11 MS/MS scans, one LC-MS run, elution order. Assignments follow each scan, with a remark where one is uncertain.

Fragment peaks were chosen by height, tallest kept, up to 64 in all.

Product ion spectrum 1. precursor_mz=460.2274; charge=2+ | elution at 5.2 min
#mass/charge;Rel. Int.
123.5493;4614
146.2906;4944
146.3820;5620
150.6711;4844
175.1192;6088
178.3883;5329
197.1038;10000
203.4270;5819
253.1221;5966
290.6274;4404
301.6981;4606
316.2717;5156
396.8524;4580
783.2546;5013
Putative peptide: no peptide assigned

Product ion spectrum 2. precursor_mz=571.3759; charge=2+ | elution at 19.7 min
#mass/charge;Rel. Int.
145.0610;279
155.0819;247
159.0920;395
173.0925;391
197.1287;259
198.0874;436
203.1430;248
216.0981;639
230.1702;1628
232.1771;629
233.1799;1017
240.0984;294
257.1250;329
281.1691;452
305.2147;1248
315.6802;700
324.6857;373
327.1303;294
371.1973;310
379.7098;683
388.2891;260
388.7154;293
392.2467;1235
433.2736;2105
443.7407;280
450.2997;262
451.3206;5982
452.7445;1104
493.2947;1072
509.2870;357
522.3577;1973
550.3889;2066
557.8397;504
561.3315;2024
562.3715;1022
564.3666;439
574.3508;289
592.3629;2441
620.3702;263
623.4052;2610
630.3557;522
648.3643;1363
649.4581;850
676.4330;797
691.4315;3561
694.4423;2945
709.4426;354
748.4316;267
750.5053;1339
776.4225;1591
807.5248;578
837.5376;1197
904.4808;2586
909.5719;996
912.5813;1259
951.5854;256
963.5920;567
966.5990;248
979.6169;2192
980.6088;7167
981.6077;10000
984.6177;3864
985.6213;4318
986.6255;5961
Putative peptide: no peptide assigned

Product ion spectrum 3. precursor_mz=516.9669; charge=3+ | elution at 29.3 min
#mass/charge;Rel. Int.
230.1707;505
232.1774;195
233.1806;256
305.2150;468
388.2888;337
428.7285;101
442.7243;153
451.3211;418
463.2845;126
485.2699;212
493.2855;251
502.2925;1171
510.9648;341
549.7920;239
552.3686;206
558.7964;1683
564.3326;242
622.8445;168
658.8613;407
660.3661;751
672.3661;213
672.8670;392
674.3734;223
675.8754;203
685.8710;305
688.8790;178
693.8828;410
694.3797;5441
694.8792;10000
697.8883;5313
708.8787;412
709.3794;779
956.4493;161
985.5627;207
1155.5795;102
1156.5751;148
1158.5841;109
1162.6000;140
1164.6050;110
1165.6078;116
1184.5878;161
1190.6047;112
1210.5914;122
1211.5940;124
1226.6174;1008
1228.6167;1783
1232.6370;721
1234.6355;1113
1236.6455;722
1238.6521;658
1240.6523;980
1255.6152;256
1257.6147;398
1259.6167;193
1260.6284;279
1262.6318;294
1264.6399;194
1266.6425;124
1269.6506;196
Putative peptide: no reliable match

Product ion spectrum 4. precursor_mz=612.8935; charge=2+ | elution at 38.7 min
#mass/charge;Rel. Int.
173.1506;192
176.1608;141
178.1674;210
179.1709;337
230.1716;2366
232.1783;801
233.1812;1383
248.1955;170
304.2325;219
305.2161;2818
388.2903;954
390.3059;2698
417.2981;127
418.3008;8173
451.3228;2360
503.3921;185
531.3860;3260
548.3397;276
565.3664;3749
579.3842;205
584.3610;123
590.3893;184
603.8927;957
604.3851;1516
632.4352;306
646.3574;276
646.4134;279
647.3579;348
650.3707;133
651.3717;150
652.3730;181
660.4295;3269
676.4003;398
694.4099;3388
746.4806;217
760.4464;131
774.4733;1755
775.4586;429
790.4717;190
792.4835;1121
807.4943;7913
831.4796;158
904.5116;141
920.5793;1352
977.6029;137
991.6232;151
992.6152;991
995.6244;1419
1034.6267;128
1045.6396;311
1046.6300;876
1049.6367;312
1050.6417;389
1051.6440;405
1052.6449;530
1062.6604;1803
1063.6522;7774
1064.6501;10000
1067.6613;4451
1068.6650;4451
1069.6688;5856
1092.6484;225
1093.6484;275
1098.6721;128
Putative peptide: unassigned

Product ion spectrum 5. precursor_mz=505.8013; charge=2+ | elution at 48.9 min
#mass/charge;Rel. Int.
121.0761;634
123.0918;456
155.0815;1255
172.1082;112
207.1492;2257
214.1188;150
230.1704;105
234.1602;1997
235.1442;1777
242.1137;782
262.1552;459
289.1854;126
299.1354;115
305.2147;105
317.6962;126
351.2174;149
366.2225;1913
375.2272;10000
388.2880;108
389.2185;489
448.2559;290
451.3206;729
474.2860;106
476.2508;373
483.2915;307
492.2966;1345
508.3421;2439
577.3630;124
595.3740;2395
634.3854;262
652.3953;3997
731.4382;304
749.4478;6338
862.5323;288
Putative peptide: no reliable match

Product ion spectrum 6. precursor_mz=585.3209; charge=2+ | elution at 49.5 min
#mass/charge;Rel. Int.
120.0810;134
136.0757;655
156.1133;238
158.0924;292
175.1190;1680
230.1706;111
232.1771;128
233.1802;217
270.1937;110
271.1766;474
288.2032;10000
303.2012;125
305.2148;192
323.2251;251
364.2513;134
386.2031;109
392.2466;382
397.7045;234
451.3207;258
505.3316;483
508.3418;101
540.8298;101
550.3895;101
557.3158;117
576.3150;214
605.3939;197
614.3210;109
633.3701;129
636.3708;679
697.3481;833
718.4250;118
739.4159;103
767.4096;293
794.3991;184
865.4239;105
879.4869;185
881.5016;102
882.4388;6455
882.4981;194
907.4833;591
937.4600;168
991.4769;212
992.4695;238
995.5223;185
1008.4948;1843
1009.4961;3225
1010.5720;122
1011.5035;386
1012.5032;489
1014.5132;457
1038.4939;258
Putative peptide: (+304.21)-SIMMDIR
Conf.: 0.85
Identified fragments:
y1-NH3 158.0924
y1 175.1190
y2-H2O 270.1937
y2-NH3 271.1766
y2 288.2032
cleaved tag 305.2148
a1 364.2513
y3-NH3 386.2031
b1 392.2466
b2 505.3316
precursor-H2O++ 576.3150
b3 636.3708
a4 739.4159
b4 767.4096
b5 882.4388
b6 995.5223

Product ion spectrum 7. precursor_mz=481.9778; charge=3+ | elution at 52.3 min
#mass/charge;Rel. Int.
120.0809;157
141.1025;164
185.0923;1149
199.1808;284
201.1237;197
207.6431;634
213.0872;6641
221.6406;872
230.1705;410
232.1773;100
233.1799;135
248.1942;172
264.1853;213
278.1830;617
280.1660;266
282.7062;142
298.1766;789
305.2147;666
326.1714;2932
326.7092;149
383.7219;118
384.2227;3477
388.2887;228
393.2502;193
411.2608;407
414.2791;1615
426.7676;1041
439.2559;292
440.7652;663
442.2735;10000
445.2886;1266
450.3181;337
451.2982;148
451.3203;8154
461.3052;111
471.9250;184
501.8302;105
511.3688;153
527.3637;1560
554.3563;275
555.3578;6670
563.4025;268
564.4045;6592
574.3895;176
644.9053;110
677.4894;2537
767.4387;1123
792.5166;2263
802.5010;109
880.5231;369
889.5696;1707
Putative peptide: unknown

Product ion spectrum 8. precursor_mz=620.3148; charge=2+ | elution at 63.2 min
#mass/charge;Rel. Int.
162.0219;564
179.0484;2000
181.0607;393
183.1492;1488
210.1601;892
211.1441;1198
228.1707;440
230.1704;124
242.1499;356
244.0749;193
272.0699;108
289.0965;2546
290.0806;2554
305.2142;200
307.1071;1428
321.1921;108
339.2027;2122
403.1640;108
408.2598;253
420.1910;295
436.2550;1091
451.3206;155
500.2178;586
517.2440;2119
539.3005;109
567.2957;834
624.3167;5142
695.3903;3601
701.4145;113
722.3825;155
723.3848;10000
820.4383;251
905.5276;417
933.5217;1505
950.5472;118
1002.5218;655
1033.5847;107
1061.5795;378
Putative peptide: unassigned

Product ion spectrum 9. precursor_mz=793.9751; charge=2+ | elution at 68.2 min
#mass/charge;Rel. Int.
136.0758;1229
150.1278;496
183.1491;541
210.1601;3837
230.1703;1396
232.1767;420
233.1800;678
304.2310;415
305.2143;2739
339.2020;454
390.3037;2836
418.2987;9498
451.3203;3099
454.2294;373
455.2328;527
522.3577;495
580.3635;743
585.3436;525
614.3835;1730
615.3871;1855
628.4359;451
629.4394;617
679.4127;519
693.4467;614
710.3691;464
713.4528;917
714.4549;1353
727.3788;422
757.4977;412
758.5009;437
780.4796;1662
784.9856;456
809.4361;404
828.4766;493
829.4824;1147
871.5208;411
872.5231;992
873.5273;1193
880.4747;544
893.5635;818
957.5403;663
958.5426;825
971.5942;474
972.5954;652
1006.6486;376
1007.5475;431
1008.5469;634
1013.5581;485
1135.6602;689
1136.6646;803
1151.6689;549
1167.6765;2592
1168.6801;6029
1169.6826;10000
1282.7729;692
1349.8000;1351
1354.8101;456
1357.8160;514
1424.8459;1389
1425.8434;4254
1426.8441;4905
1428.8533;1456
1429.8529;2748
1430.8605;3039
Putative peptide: unknown

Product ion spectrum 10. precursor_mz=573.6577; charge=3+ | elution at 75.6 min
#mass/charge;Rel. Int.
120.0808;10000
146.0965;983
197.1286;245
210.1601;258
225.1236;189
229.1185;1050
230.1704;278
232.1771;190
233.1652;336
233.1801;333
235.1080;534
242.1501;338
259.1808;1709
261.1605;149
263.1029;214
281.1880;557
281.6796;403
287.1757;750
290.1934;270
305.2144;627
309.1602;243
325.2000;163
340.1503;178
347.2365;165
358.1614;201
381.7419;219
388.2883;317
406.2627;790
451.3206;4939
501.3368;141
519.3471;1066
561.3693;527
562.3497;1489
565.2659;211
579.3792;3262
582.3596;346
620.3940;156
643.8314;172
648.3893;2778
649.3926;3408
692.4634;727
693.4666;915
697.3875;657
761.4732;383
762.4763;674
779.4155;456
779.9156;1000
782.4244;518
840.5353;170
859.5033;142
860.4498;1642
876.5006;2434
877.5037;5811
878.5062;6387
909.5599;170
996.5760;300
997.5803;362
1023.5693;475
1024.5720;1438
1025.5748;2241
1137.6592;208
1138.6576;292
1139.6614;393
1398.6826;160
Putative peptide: no reliable match

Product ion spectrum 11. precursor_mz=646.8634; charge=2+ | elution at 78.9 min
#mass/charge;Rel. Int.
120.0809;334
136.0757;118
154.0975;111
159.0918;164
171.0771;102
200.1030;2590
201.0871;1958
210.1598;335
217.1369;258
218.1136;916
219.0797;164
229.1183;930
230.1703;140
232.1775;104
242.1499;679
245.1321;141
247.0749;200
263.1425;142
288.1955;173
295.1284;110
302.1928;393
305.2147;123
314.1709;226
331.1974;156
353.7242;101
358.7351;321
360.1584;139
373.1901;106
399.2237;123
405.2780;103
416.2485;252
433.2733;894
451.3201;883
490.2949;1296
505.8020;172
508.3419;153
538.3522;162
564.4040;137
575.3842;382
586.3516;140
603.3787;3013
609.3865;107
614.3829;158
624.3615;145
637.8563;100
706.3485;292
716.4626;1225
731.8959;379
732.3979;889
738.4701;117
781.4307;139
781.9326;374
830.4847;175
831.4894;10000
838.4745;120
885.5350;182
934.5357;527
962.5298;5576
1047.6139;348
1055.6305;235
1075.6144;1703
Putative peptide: not identified

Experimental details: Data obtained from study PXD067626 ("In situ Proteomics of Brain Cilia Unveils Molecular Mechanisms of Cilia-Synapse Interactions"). The sample under study is from Mus musculus. The sample: extract: streptavidin-enriched biotinylated proteins; fraction: fraction 7. Cleavage enzyme: trypsin. The data were collected using HCD fragmentation.